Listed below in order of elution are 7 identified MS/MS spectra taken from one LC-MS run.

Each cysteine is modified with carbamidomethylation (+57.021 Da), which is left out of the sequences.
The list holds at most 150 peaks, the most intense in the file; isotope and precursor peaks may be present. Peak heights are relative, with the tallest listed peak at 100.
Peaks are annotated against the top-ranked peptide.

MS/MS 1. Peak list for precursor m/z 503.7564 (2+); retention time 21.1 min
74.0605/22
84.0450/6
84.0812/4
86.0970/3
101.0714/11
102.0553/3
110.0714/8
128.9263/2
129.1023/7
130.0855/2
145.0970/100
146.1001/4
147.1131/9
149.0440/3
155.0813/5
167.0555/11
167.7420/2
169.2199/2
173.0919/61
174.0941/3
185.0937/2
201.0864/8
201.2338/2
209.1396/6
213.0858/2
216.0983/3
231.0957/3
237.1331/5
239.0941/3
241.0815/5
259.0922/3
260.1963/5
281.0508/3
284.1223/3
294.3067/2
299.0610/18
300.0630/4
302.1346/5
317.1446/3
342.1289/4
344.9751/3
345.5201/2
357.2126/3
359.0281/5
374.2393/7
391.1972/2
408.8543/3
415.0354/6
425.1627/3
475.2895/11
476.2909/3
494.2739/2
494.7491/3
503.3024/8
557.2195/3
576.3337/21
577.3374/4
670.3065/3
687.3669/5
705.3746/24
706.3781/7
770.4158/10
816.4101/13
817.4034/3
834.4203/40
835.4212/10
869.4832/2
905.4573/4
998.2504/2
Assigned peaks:
145.10	a2
173.09	b2
834.42	y7
705.37	y6
74.06	a1
576.33	y5
816.41	y7-18
475.29	y4
835.42	y7 M+1
147.11	y1
201.09	int(AE)
374.24	y3
129.10	y1-18
706.38	y6 M+1
84.05	imm. E-18
302.13	b3
687.37	y6-18
260.20	y2
155.08	b2-18
241.08	int(EE-18)
905.46	y8
146.10	a2 M+1
84.08	imm. K-17
577.34	y5 M+1
102.06	imm. E
216.10	int(TN)
494.75	prec-18^2
284.12	b3-18
259.09	int(EE)
174.09	b2 M+1
476.29	y4 M+1
317.14	int(TTN)
357.21	y3-17
231.10	int(ET)
86.10	imm. L/I
130.09	y1-17
213.09	int(ET-18)
Candidates, best first: {"TAEETTNLK": 0.99}
Calculated monoisotopic mass: 1005.4979 Da
Error: +0.4 ppm
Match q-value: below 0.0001

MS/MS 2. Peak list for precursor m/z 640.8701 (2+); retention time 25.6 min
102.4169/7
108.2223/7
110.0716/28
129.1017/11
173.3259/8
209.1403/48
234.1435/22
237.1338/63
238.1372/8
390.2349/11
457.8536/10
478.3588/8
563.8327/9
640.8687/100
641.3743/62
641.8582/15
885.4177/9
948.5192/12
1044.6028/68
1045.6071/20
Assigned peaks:
640.87	prec^2
1044.60	y11
237.13	b2
641.37	prec^2 M+1
209.14	a2
110.07	imm. H
234.14	y2
1045.61	y11 M+1
948.52	b10
129.10	y1-18
390.23	y4
563.83	y12-17^2
238.14	b2 M+1
Candidates, best first: {"HVGKEVGALGVSK": 0.90}
Calculated monoisotopic mass: 1279.7248 Da
Error: +0.6 ppm
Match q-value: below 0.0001

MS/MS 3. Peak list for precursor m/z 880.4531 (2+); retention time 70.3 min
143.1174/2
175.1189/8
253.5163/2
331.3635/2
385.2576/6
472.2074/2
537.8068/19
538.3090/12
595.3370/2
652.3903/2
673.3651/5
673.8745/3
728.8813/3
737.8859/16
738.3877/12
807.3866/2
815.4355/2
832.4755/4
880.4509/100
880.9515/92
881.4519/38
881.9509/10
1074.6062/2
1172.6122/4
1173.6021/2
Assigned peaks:
880.45	prec^2
880.95	prec^2 M+1
881.45	prec^2 M+2
537.81	y9^2
737.89	y13^2
538.31	y9^2 M+1
738.39	y13^2 M+1
881.95	prec^2 M+3
175.12	y1
385.26	y3
673.37	y12^2
1172.61	y10-17
832.48	y7
728.88	y13-18^2
1074.61	y9
472.21	b5
652.39	y6-17
143.12	a2
Candidates, best first: {"VADEGVDLEYGARPLR": 0.90}
Calculated monoisotopic mass: 1758.8901 Da
Error: +0.9 ppm
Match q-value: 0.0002

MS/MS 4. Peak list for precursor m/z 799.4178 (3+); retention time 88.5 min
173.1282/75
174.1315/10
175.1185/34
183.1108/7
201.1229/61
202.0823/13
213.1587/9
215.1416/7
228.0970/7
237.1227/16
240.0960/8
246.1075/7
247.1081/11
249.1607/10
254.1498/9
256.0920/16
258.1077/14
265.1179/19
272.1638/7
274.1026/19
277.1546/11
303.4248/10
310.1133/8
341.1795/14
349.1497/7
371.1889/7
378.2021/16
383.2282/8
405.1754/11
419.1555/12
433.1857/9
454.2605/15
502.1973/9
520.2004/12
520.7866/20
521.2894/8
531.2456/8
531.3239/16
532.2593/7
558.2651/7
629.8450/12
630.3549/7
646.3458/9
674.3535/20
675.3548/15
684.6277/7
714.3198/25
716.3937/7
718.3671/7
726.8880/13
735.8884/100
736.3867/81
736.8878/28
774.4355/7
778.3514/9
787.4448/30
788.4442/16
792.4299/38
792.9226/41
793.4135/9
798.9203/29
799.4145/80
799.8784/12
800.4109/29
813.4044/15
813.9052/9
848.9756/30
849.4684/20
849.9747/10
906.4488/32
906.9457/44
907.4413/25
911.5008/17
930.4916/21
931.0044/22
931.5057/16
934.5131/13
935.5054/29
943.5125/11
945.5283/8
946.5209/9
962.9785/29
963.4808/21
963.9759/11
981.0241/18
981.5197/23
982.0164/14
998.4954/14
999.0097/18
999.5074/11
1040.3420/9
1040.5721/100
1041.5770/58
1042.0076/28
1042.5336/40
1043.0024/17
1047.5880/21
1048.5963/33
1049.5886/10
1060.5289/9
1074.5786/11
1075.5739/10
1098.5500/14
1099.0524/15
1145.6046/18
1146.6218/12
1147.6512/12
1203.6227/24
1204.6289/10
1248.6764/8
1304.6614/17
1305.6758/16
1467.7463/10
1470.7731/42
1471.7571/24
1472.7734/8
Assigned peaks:
1040.57	y9
799.41	prec^3
173.13	a2
201.12	b2
1041.58	y9 M+1
906.95	y16^2 M+1
175.12	y1
906.45	y16^2
962.98	y17^2
1042.01	y19^2
907.44	y16^2 M+2
1203.62	y10
963.48	y17^2 M+1
520.79	y9^2
1304.66	y11
1305.68	y11 M+1
813.40	y14^2
1099.05	y20^2 M+1
454.26	b5-18
998.50	y18^2
258.11	int(GEA)
1098.55	y20^2
943.51	y8
963.98	y17^2 M+2
1467.75	y12
174.13	a2 M+1
1204.63	y10 M+1
813.91	y14^2 M+1
793.41	prec-18^3
521.29	y9^2 M+1
240.10	int(GEA-18)
383.23	b4-18
718.37	y6
183.11	b2-18
371.19	int(ALGE)
Candidates, best first: {"TVISALGEASYTYPPKTEEAIR": 0.99}
Calculated monoisotopic mass: 2395.2271 Da
Error: +1.9 ppm
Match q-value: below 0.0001
Looks chimeric with: DGTYTYLLPDIAYHKDKLDR (3+, m/z 799.75): b3 274.10, y4 531.32, y5 646.35, y6 774.44, y7 911.50, y9 1145.60

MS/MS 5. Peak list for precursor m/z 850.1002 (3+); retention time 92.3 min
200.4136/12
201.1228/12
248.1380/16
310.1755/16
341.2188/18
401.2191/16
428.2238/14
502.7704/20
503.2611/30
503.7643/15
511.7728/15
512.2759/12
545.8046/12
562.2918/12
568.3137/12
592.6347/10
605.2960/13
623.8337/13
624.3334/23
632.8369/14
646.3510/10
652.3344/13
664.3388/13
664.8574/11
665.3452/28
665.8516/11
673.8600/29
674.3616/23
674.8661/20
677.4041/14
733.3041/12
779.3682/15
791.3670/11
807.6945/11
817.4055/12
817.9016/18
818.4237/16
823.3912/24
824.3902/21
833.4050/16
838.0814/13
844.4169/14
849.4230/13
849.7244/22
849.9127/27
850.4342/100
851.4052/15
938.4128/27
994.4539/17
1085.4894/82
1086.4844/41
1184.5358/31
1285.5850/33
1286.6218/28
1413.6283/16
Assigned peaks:
1085.49	y9
1086.48	y9 M+1
1285.59	y11
1184.54	y10
503.26	b9-17^2
673.86	b12-18^2
938.41	y8
823.39	y7
674.36	b12-18^2 M+1
824.39	y7 M+1
674.87	b12-18^2 M+2
502.77	b9-18^2
310.18	y2
248.14	a2
511.77	b9^2
503.76	b9-17^2 M+1
844.42	prec-17^3
428.22	b4-18
623.83	b11-17^2
652.33	y5
568.31	b10^2
201.12	int(TV)
512.28	b9^2 M+1
562.29	int(PVHDI)
Candidates, best first: {"QFGIKPVHDIQTVFDGNENVYK": 0.90}
Calculated monoisotopic mass: 2547.2758 Da
Error: +1.2 ppm
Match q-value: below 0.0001

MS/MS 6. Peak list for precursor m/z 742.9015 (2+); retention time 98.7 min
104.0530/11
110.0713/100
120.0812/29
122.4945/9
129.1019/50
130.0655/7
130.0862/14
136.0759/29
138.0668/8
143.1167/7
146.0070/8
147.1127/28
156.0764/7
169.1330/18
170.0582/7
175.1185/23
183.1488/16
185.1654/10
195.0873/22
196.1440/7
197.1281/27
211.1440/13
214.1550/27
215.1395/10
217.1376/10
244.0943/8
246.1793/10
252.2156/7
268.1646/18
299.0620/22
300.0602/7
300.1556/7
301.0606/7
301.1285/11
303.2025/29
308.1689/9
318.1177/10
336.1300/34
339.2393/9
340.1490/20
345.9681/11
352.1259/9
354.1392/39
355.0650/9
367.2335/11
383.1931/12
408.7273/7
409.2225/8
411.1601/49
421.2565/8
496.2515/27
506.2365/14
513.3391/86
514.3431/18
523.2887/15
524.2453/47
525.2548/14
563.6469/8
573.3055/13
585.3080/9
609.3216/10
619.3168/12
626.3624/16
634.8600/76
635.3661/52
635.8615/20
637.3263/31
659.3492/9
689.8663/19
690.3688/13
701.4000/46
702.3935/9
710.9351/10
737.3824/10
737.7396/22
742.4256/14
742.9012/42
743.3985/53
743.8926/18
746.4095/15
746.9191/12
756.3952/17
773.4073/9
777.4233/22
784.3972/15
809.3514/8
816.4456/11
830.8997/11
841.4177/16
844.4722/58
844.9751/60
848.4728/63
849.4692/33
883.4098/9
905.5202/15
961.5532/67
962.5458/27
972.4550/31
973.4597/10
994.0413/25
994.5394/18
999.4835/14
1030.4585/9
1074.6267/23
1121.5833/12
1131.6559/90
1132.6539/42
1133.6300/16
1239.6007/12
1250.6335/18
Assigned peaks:
110.07	imm. H
1131.66	y11
513.34	y5
634.86	y12^2
961.55	y9
848.47	y8
743.40	prec^2 M+1
635.37	y12^2 M+1
129.10	y1-18
411.16	b4
524.25	b5
701.40	y7
1132.65	y11 M+1
742.90	prec^2
354.14	b3
336.13	b3-18
849.47	y8 M+1
637.33	b6
972.46	b9
120.08	imm. F
303.20	y3
147.11	y1
496.25	a5
1074.63	y10
195.09	int(HG)
514.34	y5 M+1
268.16	int(PIG)
841.42	b8
183.15	int(PI-28)
784.40	b7
130.09	y1-17
506.24	b5-18
211.14	int(PI)
1239.60	b12
619.32	b6-18
367.23	int(PIGV)
104.05	imm. M
973.46	b9 M+1
246.18	y2
308.17	int(HGL)
421.26	int(HGLL)
Candidates, best first: {"SEHGLLFGMPIGVK": 0.99}
Calculated monoisotopic mass: 1483.7857 Da
Error: +1.8 ppm
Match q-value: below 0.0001

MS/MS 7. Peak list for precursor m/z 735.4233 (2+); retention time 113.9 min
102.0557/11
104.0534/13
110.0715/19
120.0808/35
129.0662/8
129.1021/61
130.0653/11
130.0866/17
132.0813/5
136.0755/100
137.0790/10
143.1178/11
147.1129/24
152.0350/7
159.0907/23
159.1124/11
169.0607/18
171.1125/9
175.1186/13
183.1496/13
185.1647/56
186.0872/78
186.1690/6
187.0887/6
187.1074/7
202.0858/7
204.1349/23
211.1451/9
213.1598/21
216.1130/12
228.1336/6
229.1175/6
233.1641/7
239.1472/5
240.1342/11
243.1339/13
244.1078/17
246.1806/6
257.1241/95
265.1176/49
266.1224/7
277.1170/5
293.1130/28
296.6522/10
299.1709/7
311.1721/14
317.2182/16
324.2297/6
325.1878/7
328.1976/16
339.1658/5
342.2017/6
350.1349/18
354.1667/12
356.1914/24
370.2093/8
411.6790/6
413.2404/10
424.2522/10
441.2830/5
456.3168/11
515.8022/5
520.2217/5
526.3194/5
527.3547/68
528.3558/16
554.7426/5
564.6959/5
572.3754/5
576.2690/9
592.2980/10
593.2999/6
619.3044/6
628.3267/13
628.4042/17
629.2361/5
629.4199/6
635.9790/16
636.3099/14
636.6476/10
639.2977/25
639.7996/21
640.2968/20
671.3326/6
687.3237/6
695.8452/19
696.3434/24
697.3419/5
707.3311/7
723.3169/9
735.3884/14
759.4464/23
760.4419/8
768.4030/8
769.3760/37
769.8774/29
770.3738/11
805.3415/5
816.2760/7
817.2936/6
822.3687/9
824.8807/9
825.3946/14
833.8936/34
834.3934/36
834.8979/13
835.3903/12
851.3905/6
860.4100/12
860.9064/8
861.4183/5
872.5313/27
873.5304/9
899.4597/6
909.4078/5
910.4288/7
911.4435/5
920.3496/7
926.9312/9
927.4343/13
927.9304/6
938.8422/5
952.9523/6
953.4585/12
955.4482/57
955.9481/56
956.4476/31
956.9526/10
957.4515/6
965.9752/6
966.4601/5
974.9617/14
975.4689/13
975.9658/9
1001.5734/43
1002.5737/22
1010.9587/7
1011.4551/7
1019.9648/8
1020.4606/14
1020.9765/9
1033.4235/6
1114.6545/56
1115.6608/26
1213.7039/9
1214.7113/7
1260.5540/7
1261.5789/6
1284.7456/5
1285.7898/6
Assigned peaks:
257.12	b3
186.09	b2
527.35	y5
129.10	y1-18
1114.65	y10
1001.57	y9
872.53	y8
1115.66	y10 M+1
356.19	b4
147.11	y1
204.13	y2
759.45	y7
1002.57	y9 M+1
169.06	b2-17
628.40	y6
130.09	y1-17
328.20	a4
317.22	y3
528.36	y5 M+1
104.05	imm. M
102.06	imm. E
413.24	int(AVIE)
873.53	y8 M+1
299.17	int(QAV)
187.11	y2-17
324.23	int(PLL)
342.20	int(VIE)
187.09	b2 M+1
1284.75	y12
339.17	b4-17
Candidates, best first: {"GQAVIELMTPLLGK": 0.99}
Calculated monoisotopic mass: 1468.8323 Da
Error: -0.2 ppm
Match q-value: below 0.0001

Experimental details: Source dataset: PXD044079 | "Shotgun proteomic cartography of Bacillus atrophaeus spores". The sample was prepared from Bacillus atrophaeus ATCC 9372. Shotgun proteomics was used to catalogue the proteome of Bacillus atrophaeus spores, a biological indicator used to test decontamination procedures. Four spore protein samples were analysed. Sample conditions: strain: ATCC 9372; material: spores; extract: SDS-PAGE single band, trypsin digest. The sample was digested using trypsin. The mass spectrometer used for acquisition was Q Exactive HF.